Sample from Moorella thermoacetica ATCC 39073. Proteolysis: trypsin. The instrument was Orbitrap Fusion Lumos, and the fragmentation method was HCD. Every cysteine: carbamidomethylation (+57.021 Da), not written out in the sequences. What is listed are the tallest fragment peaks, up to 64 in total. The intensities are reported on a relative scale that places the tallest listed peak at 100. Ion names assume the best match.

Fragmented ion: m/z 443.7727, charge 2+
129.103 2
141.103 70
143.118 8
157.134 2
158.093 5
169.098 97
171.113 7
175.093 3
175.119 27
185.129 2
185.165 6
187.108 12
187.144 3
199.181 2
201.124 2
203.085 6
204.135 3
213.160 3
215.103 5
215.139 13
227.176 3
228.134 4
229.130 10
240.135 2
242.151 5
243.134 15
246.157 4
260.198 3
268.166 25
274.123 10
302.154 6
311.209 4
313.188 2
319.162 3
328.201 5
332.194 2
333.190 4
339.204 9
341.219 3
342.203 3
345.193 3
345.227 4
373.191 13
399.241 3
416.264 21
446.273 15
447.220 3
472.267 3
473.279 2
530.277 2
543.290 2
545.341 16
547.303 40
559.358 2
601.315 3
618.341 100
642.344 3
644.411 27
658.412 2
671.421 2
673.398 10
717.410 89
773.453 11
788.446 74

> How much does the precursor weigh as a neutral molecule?
885.531 Da, i.e. (m/z − 1.00728) × 2.

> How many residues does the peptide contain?
It has 8 residues.

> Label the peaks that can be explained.
- y1-NH3, 158.093
- y1, 175.119
- a2, 215.139
- b2, 243.134
- y3, 333.190
- b3, 342.203
- y4, 446.273
- y5, 545.341
- y6, 644.411
- y7, 773.453

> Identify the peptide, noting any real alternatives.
{"IEVVLTGR": "confident"}

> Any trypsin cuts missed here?
No site was missed.

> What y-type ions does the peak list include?
y1, y3, y4, y5, y6 and y7.